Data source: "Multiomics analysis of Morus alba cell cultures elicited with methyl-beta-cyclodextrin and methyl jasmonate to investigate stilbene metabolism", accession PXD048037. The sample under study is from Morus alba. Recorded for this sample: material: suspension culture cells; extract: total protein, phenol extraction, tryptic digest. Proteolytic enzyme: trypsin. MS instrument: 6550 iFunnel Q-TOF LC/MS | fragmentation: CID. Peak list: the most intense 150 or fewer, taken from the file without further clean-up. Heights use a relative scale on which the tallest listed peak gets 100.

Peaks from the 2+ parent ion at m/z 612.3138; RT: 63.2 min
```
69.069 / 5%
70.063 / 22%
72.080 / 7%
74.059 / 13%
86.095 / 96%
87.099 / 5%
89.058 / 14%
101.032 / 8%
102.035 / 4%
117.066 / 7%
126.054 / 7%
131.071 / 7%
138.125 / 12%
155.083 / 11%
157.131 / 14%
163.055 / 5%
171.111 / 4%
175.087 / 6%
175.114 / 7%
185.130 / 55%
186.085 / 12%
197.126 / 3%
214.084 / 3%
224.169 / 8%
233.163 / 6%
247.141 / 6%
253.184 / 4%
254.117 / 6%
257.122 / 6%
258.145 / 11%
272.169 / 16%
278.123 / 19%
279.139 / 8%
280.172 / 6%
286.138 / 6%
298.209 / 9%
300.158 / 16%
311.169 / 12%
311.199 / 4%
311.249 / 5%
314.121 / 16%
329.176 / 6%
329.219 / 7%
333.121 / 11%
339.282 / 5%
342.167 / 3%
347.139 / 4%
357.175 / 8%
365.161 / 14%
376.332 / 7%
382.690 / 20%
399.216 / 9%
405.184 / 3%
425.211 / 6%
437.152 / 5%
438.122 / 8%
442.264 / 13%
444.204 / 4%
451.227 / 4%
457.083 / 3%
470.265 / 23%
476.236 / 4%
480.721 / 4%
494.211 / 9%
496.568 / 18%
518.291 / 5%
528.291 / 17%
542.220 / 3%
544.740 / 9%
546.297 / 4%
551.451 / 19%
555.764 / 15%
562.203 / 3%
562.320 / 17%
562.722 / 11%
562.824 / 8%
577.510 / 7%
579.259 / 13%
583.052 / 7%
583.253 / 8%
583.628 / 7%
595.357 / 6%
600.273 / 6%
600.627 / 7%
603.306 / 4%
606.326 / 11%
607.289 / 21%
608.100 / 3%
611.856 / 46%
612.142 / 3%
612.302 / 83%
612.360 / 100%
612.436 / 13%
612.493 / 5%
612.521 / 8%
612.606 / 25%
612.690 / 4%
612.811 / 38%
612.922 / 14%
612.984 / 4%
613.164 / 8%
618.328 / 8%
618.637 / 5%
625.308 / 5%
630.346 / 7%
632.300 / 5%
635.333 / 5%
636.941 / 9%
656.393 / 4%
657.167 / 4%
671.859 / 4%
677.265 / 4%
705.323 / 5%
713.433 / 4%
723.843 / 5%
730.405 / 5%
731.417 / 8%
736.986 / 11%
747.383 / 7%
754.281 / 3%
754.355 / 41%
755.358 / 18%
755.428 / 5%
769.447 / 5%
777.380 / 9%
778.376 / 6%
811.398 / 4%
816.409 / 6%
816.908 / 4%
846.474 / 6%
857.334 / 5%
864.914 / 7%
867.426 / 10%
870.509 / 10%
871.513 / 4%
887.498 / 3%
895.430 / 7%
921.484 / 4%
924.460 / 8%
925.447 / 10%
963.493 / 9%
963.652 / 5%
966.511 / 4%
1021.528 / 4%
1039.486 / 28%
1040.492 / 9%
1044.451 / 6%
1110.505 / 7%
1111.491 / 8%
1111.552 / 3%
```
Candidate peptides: {"LADGLFLESCR": "highly likely, 90%"}
Mods: none
Precursor error: +9.3 ppm
Intensity explained: 28%
Bond coverage: 9 of 10
Measured neutral mass: 1222.613 Da
Order not shown by the fragments: C10-R11
Fragment matches:
m/z 278.123: y2
m/z 365.161: y3
m/z 494.211: y4
m/z 607.289: y5
m/z 754.355: y6
m/z 867.426: y7
m/z 924.460: y8
m/z 1039.486: y9
m/z 1110.505: y10
m/z 555.764: y10++
m/z 185.130: b2
m/z 300.158: b3
m/z 357.175: b4
m/z 470.265: b5
m/z 730.405: b7
m/z 425.211: y7-H2O++
m/z 157.131: a2
m/z 442.264: a5
m/z 603.306: precursor-H2O++
m/z 286.138: internal DGL
m/z 86.095: L/I immonium
m/z 87.099: L/I immonium isotope
m/z 755.358: y6 isotope
m/z 1040.492: y9 isotope